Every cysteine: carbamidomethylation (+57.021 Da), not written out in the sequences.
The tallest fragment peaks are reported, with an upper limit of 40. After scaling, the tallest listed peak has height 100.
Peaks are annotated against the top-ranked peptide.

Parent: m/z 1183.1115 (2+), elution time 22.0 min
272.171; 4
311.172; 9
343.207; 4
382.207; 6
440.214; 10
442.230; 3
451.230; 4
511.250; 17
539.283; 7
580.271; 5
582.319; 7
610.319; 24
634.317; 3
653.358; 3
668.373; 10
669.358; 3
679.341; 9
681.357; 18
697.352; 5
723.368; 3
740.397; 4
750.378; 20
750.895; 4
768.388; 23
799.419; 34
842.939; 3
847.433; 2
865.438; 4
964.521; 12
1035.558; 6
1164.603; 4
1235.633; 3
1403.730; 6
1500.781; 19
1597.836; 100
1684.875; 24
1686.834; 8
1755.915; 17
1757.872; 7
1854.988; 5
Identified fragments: 272.171 y2 | 343.207 y3 | 668.373 y6 | 964.521 y9 | 1035.558 y10 | 1164.603 y11 | 1235.633 y12 | 1403.730 y14 | 1500.781 y15 | 750.895 y15 2+ | 1597.836 y16 | 799.419 y16 2+ | 1684.875 y17 | 842.939 y17 2+ | 1755.915 y18 | 1854.988 y19 | 311.172 b4 | 382.207 b5 | 511.250 b6 | 610.319 b7 | 681.357 b8 | 768.388 b9 | 865.438 b10 | 750.378 b9-H2O | 847.433 b10-H2O | 653.358 a8 | 740.397 a9 | 440.214 internal PAAAE | 539.283 internal PAAAEV
Sequence: APAAAEVASPPPAAEAPQAPVEAPR (99%)
Modifications: none | Formula: C104H165N29O34 | Calculated mass: 2364.2074 Da | Error: +0.5 ppm | Matched intensity: 88% | Cleavages seen: 15 of 24 | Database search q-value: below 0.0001 | Protein match: Translation initiation factor IF-2 (infB, Q1DAM6) | Organism: Myxococcus xanthus | Measured neutral mass: 2364.208 Da | Residues whose order the peaks leave open: A1-A4, P12-A13, P17-A19, P20-E22, P24-R25

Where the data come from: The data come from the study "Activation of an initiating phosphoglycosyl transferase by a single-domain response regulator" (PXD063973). The sample derives from Myxococcus xanthus DK 1622. Sample details: strain: DK1622 background; material: cells. Digestion protease: trypsin. MS2 spectra: HCD, acquired on Orbitrap Exploris 480.